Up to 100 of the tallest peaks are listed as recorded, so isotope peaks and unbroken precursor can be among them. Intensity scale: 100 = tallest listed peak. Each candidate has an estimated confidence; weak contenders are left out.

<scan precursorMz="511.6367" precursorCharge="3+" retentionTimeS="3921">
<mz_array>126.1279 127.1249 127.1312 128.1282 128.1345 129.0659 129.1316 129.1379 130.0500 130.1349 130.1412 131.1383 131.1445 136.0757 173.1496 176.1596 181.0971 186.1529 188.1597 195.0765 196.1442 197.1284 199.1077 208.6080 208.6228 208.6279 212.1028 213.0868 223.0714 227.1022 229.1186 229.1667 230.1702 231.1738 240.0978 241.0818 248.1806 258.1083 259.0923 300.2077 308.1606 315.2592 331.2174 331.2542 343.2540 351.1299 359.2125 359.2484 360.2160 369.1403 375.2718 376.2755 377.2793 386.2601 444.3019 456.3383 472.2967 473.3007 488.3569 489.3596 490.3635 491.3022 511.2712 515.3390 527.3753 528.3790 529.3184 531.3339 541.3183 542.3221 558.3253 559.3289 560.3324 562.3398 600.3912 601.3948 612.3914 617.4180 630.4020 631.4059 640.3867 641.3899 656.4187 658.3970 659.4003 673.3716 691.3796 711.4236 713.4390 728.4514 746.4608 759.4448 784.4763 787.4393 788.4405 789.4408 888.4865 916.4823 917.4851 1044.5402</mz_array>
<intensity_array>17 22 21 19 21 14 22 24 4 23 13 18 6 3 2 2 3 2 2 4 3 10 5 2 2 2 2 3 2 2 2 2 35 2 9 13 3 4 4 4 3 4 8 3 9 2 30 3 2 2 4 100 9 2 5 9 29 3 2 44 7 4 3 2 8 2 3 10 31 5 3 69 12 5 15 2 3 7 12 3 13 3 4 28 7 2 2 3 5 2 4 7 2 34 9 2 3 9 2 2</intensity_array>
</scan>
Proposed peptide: [+229.1629]-ELSVEEQIK[+229.1629]
ID confidence: 99%
Alternatives: none
Molecular formula: C62[13C]8H119N13[15N]2O22
Explained intensity: 83%
Bonds covered: 8 of 8
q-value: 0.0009
Order not fixed by the main ion series: none
Assigned peaks: y1 +K[+229.1629] 376.28, y2 +I 489.36, y3 +Q 617.42, y4 +E 746.46, b1 +[+229.1629]-E 359.21, b2 +L 472.30, b3 +S 559.33, b4 +V 658.40, b5 +E 787.44, b6 +E 916.48, b7 +Q 1044.54, y1-NH3 359.25, y3-NH3 600.39, y4-H2O 728.45, b3-H2O 541.32, b4-H2O 640.39, a1 331.22, a2 444.30, a3 531.33, a4 630.40, a5 759.44, a6 888.49, VE internal 229.12, EQ-H2O internal 240.10, EE-H2O internal 241.08, EQ internal 258.11, EE internal 259.09, cleaved tag 230.17, reporter ion 126.13, reporter ion 127.12, reporter ion 127.13, reporter ion 128.13, reporter ion 128.13, reporter ion 129.13, reporter ion 129.14, reporter ion 130.13, reporter ion 130.14, reporter ion 131.14, reporter ion 131.14, cleaved tag+i 231.17, b1+i 360.22, y1+i 377.28, b2+i 473.30, y2+i 490.36, b3-H2O+i 542.32, b3+i 560.33, y3-NH3+i 601.39, a4+i 631.41, b4-H2O+i 641.39, b4+i 659.40, b5+i 788.44, b5+2i 789.44, b6+i 917.49

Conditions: organism=Homo sapiens. Conditions of this sample: run type: fraction series; material: cells; fraction: 2. The protease used was trypsin. Recorded with HCD fragmentation (instrument: Q Exactive HF).